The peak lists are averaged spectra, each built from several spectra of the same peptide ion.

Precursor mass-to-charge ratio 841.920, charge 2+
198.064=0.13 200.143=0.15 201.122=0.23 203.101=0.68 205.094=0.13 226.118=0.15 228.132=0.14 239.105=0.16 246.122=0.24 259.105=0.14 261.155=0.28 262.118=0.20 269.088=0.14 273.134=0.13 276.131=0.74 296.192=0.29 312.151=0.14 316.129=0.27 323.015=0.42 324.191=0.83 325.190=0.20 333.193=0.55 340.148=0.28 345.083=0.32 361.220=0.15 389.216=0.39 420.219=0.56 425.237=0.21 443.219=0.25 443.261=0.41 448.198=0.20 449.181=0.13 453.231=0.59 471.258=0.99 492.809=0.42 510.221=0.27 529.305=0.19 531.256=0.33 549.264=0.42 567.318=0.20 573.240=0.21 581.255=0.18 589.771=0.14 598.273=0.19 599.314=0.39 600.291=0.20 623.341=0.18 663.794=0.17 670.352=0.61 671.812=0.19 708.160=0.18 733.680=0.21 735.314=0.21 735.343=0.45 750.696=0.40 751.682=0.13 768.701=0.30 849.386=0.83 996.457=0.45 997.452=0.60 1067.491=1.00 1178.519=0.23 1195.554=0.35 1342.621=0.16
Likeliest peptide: QVLFQAFNWESWK
Estimated probability: 0.99
Other candidates: n/a
Calculated monoisotopic mass: 1681.8253 Da
Fragment assignments: 1067.491 (y(8)), 471.258 (b(4)-NH3), 324.191 (b(3)-NH3), 849.386 (y(6)), 276.131 (internal-FQ), 670.352 (b(6)-NH3), 420.219 (y(3)), 333.193 (y(2)), 996.457 (y(7)), 735.343 (y(5)), 549.264 (y(4)), 389.216 (internal-LFQ), 599.314 (b(5)-NH3), 1195.554 (y(9)), 531.256 (y(4)-H2O), 261.155 (internal-LF), 316.129 (internal-WE), 1178.519 (y(9)-NH3), 262.118 (internal-FN), 325.190 (b(3)-NH3 13C), 448.198 (internal-FNW), 598.273 (y(9)^2), 671.812 (y(10)^2), 1342.621 (y(10)), 200.143 (a(2)), 228.132 (b(2)), 589.771 (y(9)-NH3^2)

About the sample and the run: The sample derives from Zea mays. Fragmentation | CID.